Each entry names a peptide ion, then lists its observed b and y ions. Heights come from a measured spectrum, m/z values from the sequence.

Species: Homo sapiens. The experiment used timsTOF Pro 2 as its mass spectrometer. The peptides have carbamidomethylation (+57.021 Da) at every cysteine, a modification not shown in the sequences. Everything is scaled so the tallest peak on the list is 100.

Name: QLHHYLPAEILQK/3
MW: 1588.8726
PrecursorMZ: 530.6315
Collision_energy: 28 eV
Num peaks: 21
275.171 33 y2
340.169 44 b5++
351.213 44 y6++
379.209 27 b3
388.255 52 y3
396.711 50 b6++
399.740 100 y7++
445.238 40 b7++
456.282 44 y8++
501.340 38 y4
516.268 65 b4
545.277 37 b9++
606.343 37 y10++
630.382 33 y5
674.872 41 y11++
679.331 8 b5
701.419 47 y6
792.415 36 b6
798.472 73 y7
960.505 8 b8
1202.632 10 b10

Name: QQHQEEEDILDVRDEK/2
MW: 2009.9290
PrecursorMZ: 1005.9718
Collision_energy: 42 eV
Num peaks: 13
276.155 48 y2
522.242 95 b4
547.283 19 y4
646.352 76 y5
651.285 41 b5
761.379 53 y6
780.327 34 b6
874.463 38 y7
987.547 40 y8
1024.397 17 b8
1102.574 19 y9
1250.565 67 b10
1464.660 100 b12

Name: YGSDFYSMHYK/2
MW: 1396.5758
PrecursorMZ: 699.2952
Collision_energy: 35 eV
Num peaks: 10
308.124 46 b3
310.176 76 y2
423.151 80 b4
447.235 72 y3
578.276 28 y4
665.308 28 y5
820.315 35 b7
828.371 100 y6
975.439 14 y7
1177.498 14 y9

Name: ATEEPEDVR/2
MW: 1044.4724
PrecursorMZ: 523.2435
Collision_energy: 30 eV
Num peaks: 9
274.187 60 y2
302.135 19 b3
389.214 16 y3
431.177 15 b4
518.257 24 y4
615.310 100 y5
744.352 30 y6
873.395 13 y7
974.443 8 y8

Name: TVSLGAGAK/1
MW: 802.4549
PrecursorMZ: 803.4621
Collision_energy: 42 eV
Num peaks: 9
275.171 63 y3
288.155 70 b3
346.208 57 y4
403.230 32 y5
458.261 35 b5
516.314 100 y6
603.346 89 y7
657.357 41 b8
702.414 35 y8

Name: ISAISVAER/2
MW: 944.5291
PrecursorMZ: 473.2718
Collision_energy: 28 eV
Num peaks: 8
272.160 11 b3
304.162 6 y2
375.199 24 y3
474.267 13 y4
561.299 100 y5
674.383 36 y6
745.420 32 y7
832.452 49 y8

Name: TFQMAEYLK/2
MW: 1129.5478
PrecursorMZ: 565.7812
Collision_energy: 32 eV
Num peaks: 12
249.123 30 b2
260.197 38 y2
377.182 46 b3
423.260 58 y3
508.222 19 b4
552.303 44 y4
579.260 24 b5
623.340 82 y5
708.302 7 b6
754.380 89 y6
882.439 100 y7
1029.507 36 y8

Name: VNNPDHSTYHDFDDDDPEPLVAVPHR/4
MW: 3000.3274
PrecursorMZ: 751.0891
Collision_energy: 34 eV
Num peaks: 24
328.162 24 b3
339.706 29 y6++
409.231 50 y3
444.774 90 y8++
508.299 41 y4
509.296 14 y9++
540.241 30 b5
557.822 25 y10++
579.336 42 y5
583.255 7 b10++
640.768 48 b11++
678.405 100 y6
771.816 13 b13++
791.489 13 y7
829.329 18 b14++
886.843 41 b15++
888.541 33 y8
944.356 33 b16++
992.883 28 b17++
1017.584 16 y9
1057.404 47 b18++
1119.509 14 y19++
1162.472 37 b20++
1165.502 15 b10